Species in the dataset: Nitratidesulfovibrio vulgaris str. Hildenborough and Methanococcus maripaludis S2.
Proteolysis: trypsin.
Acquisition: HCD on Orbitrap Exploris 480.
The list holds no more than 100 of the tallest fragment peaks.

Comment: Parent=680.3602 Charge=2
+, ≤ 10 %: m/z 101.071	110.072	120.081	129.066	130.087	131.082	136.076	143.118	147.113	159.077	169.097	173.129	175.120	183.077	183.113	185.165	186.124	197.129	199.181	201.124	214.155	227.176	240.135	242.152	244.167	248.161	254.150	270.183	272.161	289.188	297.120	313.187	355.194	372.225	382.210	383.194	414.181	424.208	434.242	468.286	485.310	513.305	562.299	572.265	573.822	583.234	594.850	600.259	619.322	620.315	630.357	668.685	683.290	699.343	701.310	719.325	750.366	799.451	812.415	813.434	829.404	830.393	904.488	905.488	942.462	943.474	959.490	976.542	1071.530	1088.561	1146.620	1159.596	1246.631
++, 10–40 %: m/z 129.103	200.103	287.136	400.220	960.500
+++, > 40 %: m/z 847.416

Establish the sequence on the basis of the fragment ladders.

The precursor appears at m/z 680.3602 with charge 2+; its neutral mass is 1358.706 Da.

For the y series, read from the C-terminus and start from water plus a proton (19.018):
y1 147.113: +128.095 = K
y2 248.161: +101.048 = T
y3 434.242: +186.081 = W
y4 562.299: +128.057 = Q
y5 619.322: +57.023 = G
y6 750.366: +131.044 = M
y7 847.416: +97.050 = P
y8 960.500: +113.084 = L/I
y9 1088.561: +128.061 = Q
y10 1159.596: +71.035 = A
y11 1246.631: +87.035 = S
Last y -> MH+ (whole peptide): 113.08 = L/I

Starting from a proton (1.007), the b series reads from the N-terminus:
b2 201.124: +200.117 = perhaps L/I + S, or T + V (order unknown)
b3 272.161: +71.037 = A
b4 400.220: +128.059 = Q
b5 513.305: +113.085 = L/I

Assigned peptide ISAQIPMGQWTK, theoretical mass 1358.702 Da. These steps cannot tell L from I.

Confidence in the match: confident
Matched peaks: {"imm. Q": 101.071, "y1-H2O": 129.103, "y1-NH3": 130.087, "int. SA-CO": 131.082, "y1": 147.113, "int. SA": 159.077, "a2": 173.129, "b2-H2O": 183.113, "int. AQ": 200.103, "b2": 201.124, "int. QI-CO": 214.155, "int. QI": 242.152, "a3": 244.167, "y2": 248.161, "b3-H2O": 254.150, "b3": 272.161, "int. SAQ": 287.136, "int. AQI": 313.187, "a4": 372.225, "b4-H2O": 382.210, "b4-NH3": 383.194, "b4": 400.220, "int. PMGQ": 414.181, "y7 2+": 424.208, "y3": 434.242, "a5": 485.310, "b5": 513.305, "y4": 562.299, "int. PMGQW": 600.259, "y5": 619.322, "int. PMGQWT": 701.310, "y6": 750.366, "y7-H2O": 829.404, "y7-NH3": 830.393, "y7": 847.416, "y8-NH3": 943.474, "y8": 960.500, "y9-NH3": 1071.530, "y9": 1088.561, "y10": 1159.596, "y11": 1246.631}